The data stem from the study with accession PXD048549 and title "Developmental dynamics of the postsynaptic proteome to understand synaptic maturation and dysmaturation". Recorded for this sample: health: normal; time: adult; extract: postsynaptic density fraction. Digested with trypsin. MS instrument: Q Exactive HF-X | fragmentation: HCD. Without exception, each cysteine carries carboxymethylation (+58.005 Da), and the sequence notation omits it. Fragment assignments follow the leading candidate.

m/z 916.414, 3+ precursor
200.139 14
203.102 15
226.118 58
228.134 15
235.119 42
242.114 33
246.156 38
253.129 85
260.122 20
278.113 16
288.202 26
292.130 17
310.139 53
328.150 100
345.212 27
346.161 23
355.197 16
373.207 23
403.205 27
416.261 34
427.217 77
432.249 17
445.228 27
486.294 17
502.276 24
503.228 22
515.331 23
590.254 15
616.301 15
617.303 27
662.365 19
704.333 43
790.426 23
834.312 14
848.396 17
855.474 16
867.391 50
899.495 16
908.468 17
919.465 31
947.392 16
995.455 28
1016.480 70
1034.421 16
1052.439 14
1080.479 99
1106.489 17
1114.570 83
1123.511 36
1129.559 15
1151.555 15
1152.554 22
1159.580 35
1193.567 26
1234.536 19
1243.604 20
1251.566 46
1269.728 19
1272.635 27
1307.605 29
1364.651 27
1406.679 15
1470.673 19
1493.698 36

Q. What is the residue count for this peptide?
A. 22 residues in total.

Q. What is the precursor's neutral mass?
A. 2746.220 Da, where the mass equals 3 times (m/z − 1.00728).

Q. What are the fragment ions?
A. y2 288.20 | y3 416.26 | y4 515.33 | y5 662.37 | y6 790.43 | y7 919.47 | y8 1080.48 | y9 1193.57 | y10 1307.61 | y11 1470.67 | y13++ 848.40 | b9 1052.44 | y7-CH4SO 855.47 | y8-CH4SO 1016.48 | y10-CH4SO 1243.60 | y11-CH4SO 1406.68 | b7-H2O 834.31 | b8-H2O 947.39 | b9-H2O 1034.42 | internal-PQYN 503.23

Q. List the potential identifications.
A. WTCTQSSISPQYNICEQM[Oxidation]VQIR (prob. 0.90)

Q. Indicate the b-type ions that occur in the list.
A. b9.